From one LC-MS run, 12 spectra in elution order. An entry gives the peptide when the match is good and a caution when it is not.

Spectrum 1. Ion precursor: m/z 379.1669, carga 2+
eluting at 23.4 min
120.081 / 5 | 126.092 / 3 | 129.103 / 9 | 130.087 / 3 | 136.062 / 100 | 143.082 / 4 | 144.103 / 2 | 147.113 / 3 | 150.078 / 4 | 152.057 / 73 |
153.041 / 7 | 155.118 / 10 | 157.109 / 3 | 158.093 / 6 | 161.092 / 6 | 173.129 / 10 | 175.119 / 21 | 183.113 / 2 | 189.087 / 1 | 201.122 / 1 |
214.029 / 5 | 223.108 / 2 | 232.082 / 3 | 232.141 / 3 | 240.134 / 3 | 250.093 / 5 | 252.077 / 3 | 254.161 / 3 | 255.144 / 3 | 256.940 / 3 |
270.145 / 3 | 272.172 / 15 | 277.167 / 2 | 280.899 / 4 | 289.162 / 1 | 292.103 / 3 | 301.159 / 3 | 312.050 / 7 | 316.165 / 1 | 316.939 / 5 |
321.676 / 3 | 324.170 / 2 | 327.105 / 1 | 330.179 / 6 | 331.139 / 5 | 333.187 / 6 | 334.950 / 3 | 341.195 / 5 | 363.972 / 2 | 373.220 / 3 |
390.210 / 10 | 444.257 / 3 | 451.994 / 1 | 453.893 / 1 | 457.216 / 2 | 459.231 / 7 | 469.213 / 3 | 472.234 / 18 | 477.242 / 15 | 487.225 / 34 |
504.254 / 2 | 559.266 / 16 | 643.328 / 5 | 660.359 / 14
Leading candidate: S[Phospho]LSGTGR, 98%
Cleavages seen: 5 of 6; Measured neutral mass: 756.319 Da
What each peak is: y1-H2O at 157.109, y1-NH3 at 158.093, y1 at 175.119, b2-H3PO4 at 183.113, y2 at 232.141, b3-H3PO4 at 270.145, y3-NH3 at 316.165, p-H3PO4^2 at 330.179, y3 at 333.187, y4 at 390.210, y5-H2O at 459.231, y5 at 477.242

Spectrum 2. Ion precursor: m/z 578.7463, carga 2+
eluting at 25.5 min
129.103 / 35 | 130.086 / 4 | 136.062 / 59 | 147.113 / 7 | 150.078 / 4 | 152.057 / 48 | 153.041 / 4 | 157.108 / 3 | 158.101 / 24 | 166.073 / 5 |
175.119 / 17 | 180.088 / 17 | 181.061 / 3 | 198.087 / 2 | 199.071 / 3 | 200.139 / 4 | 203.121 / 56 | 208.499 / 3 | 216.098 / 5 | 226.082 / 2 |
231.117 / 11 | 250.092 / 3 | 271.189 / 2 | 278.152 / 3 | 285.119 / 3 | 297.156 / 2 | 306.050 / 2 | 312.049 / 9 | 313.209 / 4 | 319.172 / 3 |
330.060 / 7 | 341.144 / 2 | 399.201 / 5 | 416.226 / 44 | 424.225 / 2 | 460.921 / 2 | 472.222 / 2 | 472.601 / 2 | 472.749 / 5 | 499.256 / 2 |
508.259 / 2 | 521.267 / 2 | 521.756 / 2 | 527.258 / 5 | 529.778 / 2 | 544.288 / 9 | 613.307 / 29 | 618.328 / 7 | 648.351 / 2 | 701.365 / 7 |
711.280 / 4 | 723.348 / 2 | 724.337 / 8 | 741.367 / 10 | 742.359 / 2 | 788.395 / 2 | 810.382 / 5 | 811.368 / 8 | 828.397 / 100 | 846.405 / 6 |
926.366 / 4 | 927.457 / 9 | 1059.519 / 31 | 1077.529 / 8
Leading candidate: MVSQS[Phospho]QPGSR, 90%; MVS[Phospho]QSQPGSR, 5%
Cleavages seen: 6 of 9; Measured neutral mass: 1155.478 Da
What each peak is for the first candidate: y1-H2O at 157.108, y1 at 175.119, int SQ-H2O at 198.087, a2 at 203.121, int SQ at 216.098, b2 at 231.117, y3 at 319.172, y4-NH3 at 399.201, y4 at 416.226, y5-NH3 at 527.258, y5 at 544.288, y6-H3PO4 at 613.307, y6 at 711.280, y7-H3PO4 at 741.367, y8-H3PO4 at 828.397, y8 at 926.366, y9-H3PO4 at 927.457

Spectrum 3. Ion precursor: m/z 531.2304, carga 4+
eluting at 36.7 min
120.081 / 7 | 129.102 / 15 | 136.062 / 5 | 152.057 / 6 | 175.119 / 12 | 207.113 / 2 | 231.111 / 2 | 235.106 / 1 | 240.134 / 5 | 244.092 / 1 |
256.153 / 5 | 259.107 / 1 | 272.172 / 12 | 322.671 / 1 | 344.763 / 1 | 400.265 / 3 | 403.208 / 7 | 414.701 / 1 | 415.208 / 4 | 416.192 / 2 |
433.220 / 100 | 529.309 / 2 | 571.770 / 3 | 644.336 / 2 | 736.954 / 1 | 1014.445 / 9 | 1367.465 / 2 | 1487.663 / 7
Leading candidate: KSSSFSEEKGES[Phospho]DDEKPR, 95%
Cleavages seen: 5 of 17; Measured neutral mass: 2120.892 Da
What each peak is: immonium F at 120.081, y1 at 175.119, y4-H2O^2 at 256.153, y2 at 272.172, y5^2 at 322.671, y3 at 400.265, y7-H3PO4^2 at 414.701, y4 at 529.309, y10-H3PO4^2 at 571.770, y5 at 644.336, y9-H3PO4 at 1014.445, y13-H3PO4 at 1487.663

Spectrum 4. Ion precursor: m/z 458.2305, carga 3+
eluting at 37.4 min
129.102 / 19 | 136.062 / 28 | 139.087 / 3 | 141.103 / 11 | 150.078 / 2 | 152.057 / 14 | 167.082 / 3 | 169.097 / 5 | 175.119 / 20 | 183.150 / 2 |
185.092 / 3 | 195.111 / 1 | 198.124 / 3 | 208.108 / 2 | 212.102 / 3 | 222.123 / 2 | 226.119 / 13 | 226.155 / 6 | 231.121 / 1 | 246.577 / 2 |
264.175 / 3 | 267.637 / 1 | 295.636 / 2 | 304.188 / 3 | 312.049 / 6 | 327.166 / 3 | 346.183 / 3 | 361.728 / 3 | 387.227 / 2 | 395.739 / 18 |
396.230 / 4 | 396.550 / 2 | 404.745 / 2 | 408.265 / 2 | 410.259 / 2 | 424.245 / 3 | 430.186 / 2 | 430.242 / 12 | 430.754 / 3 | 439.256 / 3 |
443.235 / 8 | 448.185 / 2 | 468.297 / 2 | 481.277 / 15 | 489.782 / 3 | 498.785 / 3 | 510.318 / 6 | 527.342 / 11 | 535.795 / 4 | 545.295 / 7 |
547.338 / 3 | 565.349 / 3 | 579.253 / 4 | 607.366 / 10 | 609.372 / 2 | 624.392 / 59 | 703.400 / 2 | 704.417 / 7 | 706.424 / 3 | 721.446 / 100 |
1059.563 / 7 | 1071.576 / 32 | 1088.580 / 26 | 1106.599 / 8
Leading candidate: APQTSS[Phospho]PPPVRR, 75%; APQTS[Phospho]SPPPVRR, 20%
Measured neutral mass: 1371.670 Da
What each peak is for the first candidate: a2 at 141.103, b2 at 169.097, y1 at 175.119, int PP at 195.111, int PQ-CO at 198.124, int PQ at 226.119, y4^2 at 264.175, y5-NH3^2 at 304.188, int PQT at 327.166, y7-H3PO4^2 at 395.739, y8-H3PO4^2 at 439.256, y9-H3PO4^2 at 489.782, y4-NH3 at 510.318, y4 at 527.342, int PPPVR at 547.338, y5-NH3 at 607.366, y5 at 624.392, y6-NH3 at 704.417, y6 at 721.446, y10-H3PO4 at 1106.599

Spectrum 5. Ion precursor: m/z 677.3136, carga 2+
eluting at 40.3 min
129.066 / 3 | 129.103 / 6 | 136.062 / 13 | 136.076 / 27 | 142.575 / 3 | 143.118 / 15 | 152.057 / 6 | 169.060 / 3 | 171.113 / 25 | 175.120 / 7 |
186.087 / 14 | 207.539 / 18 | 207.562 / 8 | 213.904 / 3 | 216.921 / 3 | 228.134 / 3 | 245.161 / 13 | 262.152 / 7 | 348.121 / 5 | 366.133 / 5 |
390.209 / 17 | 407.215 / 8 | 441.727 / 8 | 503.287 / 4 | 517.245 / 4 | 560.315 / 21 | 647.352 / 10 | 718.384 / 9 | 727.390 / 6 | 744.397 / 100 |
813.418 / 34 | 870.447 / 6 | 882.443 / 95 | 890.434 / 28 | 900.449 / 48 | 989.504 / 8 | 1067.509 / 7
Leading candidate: VAGQSS[Phospho]PSGIQSR, 99%
Cleavages seen: 9 of 12; Measured neutral mass: 1352.613 Da
What each peak is: int AG at 129.066, a2 at 143.118, b2 at 171.113, y1 at 175.120, int GQ at 186.087, b3 at 228.134, y2 at 262.152, y3 at 390.209, y8-H3PO4^2 at 407.215, y4 at 503.287, y5 at 560.315, y6 at 647.352, y7 at 744.397, y8-H3PO4 at 813.418, y9-H3PO4 at 900.449

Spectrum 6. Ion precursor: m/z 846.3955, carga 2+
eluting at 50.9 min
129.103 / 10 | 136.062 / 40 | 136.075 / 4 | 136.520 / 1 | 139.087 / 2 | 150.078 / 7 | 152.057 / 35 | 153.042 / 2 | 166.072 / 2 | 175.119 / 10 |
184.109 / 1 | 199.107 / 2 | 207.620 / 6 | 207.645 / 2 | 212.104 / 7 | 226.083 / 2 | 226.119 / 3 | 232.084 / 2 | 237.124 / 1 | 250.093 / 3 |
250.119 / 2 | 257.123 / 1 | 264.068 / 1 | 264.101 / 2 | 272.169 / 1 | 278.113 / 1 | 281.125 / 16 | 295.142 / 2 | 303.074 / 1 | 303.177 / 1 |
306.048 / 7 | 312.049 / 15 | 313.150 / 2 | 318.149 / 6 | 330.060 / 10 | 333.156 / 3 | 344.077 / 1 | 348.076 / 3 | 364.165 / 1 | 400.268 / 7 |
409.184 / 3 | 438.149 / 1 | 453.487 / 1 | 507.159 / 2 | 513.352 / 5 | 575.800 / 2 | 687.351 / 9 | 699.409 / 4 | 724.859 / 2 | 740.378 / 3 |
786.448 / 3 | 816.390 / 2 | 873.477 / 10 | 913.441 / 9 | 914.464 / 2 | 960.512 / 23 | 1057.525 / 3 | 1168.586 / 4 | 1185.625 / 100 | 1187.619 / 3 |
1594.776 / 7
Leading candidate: AGS[Phospho]PNPQSSSGELPRK, 99%
Cleavages seen: 7 of 15; Measured neutral mass: 1690.776 Da
What each peak is: y1-H2O at 129.103, b4-H3PO4 at 295.142, int PQS at 313.150, y3 at 400.268, b5-H3PO4 at 409.184, b5 at 507.159, y4 at 513.352, y6 at 699.409, y7 at 786.448, y8 at 873.477, y9 at 960.512, y11-NH3 at 1168.586, y11 at 1185.625

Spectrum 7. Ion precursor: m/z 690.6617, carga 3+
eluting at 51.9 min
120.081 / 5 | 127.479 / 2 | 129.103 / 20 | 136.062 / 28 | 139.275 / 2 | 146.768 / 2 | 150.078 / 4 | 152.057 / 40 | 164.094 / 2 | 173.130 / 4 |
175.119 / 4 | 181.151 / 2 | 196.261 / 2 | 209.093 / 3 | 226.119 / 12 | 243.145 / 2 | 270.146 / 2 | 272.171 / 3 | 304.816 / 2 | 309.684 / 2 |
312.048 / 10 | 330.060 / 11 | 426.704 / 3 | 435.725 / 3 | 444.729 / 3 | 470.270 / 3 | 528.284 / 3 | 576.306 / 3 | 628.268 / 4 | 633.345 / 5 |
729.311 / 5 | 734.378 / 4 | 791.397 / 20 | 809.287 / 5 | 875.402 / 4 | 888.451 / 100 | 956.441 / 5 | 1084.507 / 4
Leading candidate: RAS[Phospho]SEDTLNKPGSASSGVAR, 45%; RASS[Phospho]EDTLNKPGSASSGVAR, 40%
Measured neutral mass: 2068.963 Da
What each peak is for the first candidate: y1 at 175.119, int NK at 243.145, y10-H2O^2 at 435.725, y10^2 at 444.729, y6 at 576.306, b6-H3PO4 at 628.268, b7-H3PO4 at 729.311, y8 at 734.378, y9 at 791.397, b7-H2O at 809.287, y10 at 888.451, b9-H3PO4 at 956.441

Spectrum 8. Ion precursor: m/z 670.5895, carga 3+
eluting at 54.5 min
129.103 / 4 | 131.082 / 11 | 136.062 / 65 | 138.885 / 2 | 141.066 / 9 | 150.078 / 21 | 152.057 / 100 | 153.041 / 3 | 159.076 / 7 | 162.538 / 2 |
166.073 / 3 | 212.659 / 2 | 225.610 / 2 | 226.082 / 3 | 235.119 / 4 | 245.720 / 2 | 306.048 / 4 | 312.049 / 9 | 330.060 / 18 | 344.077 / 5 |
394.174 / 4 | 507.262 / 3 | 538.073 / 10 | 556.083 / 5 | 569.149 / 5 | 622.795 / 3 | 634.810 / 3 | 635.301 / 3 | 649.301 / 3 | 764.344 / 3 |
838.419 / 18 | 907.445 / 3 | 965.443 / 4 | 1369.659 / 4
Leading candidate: GTEDGSGS[Phospho]PHS[Phospho]PPHLC[Carbamidomethyl]SK, 65%; GTEDGS[Phospho]GSPHS[Phospho]PPHLC[Carbamidomethyl]SK, 15%; GT[Phospho]EDGSGSPHS[Phospho]PPHLC[Carbamidomethyl]SK, 5%
Measured neutral mass: 2008.747 Da
What each peak is for the first candidate: y1-H2O at 129.103, a2 at 131.082, b2-H2O at 141.066, b2 at 159.076, y3 at 394.174, y4 at 507.262, y7 at 838.419, y8-H3PO4 at 907.445

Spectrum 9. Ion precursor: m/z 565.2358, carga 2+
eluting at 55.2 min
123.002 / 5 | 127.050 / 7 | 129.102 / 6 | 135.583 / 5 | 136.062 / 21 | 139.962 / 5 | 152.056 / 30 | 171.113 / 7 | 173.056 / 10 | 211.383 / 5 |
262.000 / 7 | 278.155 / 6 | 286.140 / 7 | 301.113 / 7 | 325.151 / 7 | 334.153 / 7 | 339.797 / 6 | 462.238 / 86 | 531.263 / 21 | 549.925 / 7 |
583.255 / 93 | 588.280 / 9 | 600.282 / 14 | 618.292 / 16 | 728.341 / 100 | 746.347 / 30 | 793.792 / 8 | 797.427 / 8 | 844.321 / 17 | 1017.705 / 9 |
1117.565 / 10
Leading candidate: GDLGASS[Phospho]PSMK, 95%
Cleavages seen: 4 of 10; Measured neutral mass: 1128.457 Da
What each peak is: y1-H2O at 129.102, b2 at 173.056, y2 at 278.155, b3 at 286.140, b4-H2O at 325.151, y4 at 462.238, y5-H3PO4 at 531.263, y6-H3PO4 at 618.292, y8-H3PO4 at 746.347, y8 at 844.321

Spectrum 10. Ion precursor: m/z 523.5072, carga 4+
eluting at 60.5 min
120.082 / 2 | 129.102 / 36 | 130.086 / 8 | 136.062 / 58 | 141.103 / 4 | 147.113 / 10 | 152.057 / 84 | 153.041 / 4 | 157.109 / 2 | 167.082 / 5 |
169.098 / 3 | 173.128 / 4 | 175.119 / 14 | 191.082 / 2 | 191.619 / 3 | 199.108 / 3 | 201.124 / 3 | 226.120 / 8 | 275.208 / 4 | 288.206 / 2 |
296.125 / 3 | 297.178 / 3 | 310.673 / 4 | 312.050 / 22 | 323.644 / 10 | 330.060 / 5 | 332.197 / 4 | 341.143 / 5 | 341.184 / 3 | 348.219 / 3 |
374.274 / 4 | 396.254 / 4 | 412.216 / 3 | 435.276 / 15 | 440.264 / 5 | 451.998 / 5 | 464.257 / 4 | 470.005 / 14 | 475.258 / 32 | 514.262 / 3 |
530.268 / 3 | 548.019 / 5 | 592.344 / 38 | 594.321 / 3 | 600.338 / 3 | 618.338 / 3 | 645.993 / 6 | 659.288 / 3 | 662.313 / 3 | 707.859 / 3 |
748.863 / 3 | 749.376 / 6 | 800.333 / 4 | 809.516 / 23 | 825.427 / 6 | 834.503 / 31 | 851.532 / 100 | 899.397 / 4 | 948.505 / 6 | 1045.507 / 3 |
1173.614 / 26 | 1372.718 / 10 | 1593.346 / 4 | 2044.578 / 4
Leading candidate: APTAALS[Phospho]PEPQDSKEDVKK, 90%
Cleavages seen: 9 of 18; Measured neutral mass: 2090.000 Da
What each peak is: y1-H2O at 129.102, y1-NH3 at 130.086, a2 at 141.103, y1 at 147.113, b2 at 169.098, y2 at 275.208, b4 at 341.184, y3 at 374.274, b5 at 412.216, y9-NH3^2 at 530.268, b7-H3PO4 at 594.321, y5-H2O at 600.338, y5 at 618.338, y8 at 948.505, y10 at 1173.614

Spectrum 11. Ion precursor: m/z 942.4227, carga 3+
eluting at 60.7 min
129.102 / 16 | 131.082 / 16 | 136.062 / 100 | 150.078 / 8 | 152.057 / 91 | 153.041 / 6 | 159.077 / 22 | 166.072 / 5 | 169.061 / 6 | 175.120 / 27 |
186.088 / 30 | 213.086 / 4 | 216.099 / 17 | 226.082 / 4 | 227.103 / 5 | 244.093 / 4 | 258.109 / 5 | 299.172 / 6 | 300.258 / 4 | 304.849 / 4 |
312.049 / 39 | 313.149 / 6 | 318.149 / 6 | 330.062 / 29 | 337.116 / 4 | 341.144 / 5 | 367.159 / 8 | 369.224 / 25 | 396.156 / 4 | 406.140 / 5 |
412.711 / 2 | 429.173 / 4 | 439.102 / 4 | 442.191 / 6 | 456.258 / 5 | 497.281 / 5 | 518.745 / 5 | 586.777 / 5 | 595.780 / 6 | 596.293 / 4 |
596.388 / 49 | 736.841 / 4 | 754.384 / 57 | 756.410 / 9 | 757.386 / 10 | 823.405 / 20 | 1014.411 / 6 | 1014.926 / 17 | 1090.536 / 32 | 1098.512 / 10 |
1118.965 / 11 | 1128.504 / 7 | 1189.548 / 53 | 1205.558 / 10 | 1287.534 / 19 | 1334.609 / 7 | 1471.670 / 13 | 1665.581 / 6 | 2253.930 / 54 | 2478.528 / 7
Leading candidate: GQLQSKDPQDPSQEPGPDS[Phospho]PGGSSPPR, 90%
Cleavages seen: 8 of 26; Measured neutral mass: 2824.246 Da
What each peak is: b2-NH3 at 169.061, y1 at 175.120, b2 at 186.088, b3 at 299.172, int PSQ at 313.149, int DPQ at 341.144, int PGPD at 367.159, y3 at 369.224, int PSQE at 442.191, y4 at 456.258, y8 at 754.384, b7 at 757.386, y9-H3PO4 at 823.405, y13-H3PO4 at 1189.548, y13 at 1287.534

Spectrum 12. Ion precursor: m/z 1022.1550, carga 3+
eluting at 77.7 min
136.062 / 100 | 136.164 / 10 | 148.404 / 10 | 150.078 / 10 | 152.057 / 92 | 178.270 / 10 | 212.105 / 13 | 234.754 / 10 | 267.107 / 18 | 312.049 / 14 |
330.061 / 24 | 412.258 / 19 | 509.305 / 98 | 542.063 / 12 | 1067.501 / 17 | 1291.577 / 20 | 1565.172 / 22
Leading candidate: EHANIDAQSGSQAPNPSTTIS[Phospho]PGKSPPPAK, 20%; EHANIDAQSGSQAPNPSTTISPGKS[Phospho]PPPAK, 15%; EHANIDAQSGSQAPNPS[Phospho]TTISPGKSPPPAK, 5%
Measured neutral mass: 3063.443 Da
What each peak is for the first candidate: b2 at 267.107, y4 at 412.258, y5 at 509.305, b13-H2O at 1291.577

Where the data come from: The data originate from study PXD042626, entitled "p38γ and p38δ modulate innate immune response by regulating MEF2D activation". Sample origin: Mus musculus. The study asks which substrates the alternative p38 kinases p38γ and p38δ phosphorylate in LPS-stimulated macrophages, using mice expressing kinase-inactive p38γ and lacking p38δ (KIKO), double knockout mice and wild type. Peritoneal macrophages, unstimulated or LPS-stimulated, were compared by phosphoproteomics in triplicate. Digestion: trypsin. MS instrument: Q Exactive HF.